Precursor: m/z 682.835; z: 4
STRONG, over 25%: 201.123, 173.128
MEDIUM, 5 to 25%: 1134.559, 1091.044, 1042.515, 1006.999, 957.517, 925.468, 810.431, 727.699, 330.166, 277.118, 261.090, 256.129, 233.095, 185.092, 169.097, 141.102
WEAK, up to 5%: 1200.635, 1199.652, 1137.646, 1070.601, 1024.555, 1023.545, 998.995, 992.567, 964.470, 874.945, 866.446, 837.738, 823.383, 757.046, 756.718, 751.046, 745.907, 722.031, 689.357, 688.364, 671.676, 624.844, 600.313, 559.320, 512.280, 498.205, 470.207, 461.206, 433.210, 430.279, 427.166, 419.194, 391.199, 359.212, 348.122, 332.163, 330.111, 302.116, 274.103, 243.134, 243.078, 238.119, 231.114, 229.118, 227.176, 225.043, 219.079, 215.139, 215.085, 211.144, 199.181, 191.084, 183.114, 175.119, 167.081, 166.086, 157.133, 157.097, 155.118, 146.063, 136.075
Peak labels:
mz,ion
175.119,y(1)
430.279,y(4)
559.320,y(5)
688.364,y(6)
964.470,y(8)
624.844,y(10)(2+)
745.907,y(12)(2+)
810.431,y(13)(2+)
874.945,y(14)(2+)
925.468,y(15)(2+)
1006.999,y(16)(2+)
671.676,y(16)(3+)
1042.515,y(17)(2+)
1091.044,y(18)(2+)
727.699,y(18)(3+)
1134.559,y(19)(2+)
201.123,b(2)
330.166,b(3)
461.206,b(4)
183.114,b(2)-18
173.128,a(2)
433.210,a(4)
141.102,internal-PA-28
157.097,internal-SP-28
167.081,internal-SP-18
169.097,internal-PA
185.092,internal-SP
191.084,internal-MS-28
215.139,internal-EL-28
219.079,internal-MS
229.118,internal-VE
233.095,internal-EM-28
238.119,internal-SPA-18
243.078,internal-EM-18
243.134,internal-EL
256.129,internal-SPA
261.090,internal-EM
277.118,internal-FE
330.111,internal-EMS-18
332.163,internal-PAY
348.122,internal-EMS
419.194,internal-SPAY
136.075,imm Y
Suggested sequence: TVEMSPAYTEEELKRFEEELAAR [high]
Monoisotopic mass: 2727.3062 Da
Species: Mus musculus
Measured neutral mass: 2727.311 Da

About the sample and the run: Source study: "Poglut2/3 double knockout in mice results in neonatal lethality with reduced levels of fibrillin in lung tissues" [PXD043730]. Origin (species): Mus musculus. Peptides were produced with trypsin as the protease. Tandem mass spectra were obtained on Q Exactive by means of HCD fragmentation.